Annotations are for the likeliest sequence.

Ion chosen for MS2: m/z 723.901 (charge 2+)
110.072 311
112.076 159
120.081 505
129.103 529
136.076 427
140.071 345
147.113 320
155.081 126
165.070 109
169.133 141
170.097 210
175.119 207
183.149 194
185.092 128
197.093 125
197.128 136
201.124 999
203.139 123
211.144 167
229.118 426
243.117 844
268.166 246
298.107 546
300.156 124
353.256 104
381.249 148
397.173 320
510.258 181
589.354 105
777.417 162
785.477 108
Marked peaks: y1-H2O 129.103, y1 147.113, a2 201.124, b2 229.118, IGP internal 268.166, y2 298.107, b3 300.156, LIGP internal 381.249, y3 397.173, y4 510.258, y7 777.417
First choice: DIASGLIGPLIVC[Trioxidation]K
Est. probability: 0.90
Mods: trioxidation on C13
Chemical formula: C63H111N15O21S
Theoretical neutral mass: 1445.7800 Da
Source protein: Ceruloplasmin (CP, F6PQ46)
Position in protein: 187-200
Taxon: Equus caballus
Residues whose order the peaks leave open: D1-I2, S4-I7, G8-L10

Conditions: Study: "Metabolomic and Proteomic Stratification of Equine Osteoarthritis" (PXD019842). Biological source: Equus caballus. Proteolytic enzyme: trypsin. Mass spectrometer used: Q Exactive.